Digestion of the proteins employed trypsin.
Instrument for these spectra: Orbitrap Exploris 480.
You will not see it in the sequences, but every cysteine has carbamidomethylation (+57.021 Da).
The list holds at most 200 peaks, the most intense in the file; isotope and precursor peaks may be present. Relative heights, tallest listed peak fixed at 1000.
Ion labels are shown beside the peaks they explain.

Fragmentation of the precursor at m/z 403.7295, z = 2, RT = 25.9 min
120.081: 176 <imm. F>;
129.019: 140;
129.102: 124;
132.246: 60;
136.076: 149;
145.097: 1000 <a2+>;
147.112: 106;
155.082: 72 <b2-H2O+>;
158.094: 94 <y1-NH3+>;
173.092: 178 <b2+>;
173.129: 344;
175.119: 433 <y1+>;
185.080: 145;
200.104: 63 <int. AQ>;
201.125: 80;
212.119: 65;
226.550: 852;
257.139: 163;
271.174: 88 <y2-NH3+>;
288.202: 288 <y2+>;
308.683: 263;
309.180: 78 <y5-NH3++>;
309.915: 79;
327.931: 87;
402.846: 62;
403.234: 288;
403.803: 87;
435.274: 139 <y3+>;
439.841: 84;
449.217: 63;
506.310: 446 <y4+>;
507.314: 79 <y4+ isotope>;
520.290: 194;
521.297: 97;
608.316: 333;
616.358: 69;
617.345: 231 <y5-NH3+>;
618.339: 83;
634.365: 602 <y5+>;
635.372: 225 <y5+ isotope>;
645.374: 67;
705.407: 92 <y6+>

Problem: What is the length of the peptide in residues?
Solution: 7 residues long.

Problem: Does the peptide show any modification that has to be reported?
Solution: The answer is no.

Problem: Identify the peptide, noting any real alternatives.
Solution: TAQAFLR
Assignment confidence: secure

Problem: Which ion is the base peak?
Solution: m/z 145.097 = a2+; the first 2 residues (TA), charge 1+, minus CO.